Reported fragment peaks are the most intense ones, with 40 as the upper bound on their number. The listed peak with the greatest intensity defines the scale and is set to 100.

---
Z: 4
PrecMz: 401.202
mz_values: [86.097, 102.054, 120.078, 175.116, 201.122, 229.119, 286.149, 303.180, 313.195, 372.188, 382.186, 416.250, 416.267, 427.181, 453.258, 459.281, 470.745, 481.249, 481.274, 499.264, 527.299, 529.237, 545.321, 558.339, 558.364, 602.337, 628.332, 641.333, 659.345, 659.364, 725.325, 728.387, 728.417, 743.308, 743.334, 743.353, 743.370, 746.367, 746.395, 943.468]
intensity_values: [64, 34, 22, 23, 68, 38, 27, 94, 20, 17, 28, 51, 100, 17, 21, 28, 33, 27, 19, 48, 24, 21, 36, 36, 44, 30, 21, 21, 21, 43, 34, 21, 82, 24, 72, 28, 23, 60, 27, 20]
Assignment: ERNVEDLSGGELQR (0.99)
Modifications: none; Protein match: ATP-binding cassette sub-family E member 1 (ABCE1, P61221); Organism: Homo sapiens; Neutral mass: 1600.779 Da; Stretches of unproven order: E1-R2, N3-V4, E5-D6, G10-E11
Peak labels: 416.267 (y3); 303.180 (y2); 743.334 (b6); 201.122 (int LS); 86.097 (immonium L/I); 746.367 (y7); 499.264 (b4); 229.119 (int VE); 725.325 (b6-H2O); 102.054 (a1); 602.337 (y5); 382.186 (b3-H2O); 286.149 (b2); 481.249 (b4-H2O); 527.299 (y4-H2O); 175.116 (y1); 641.333 (y6-H2O); 659.345 (y6)

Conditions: Species sampled: Homo sapiens. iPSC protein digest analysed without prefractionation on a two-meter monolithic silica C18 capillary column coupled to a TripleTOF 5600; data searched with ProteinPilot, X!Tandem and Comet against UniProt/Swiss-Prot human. Sample conditions: strain: 414C2 induced pluripotent stem cell line; material: cells. The protease used was trypsin. MS used: TripleTOF 5600.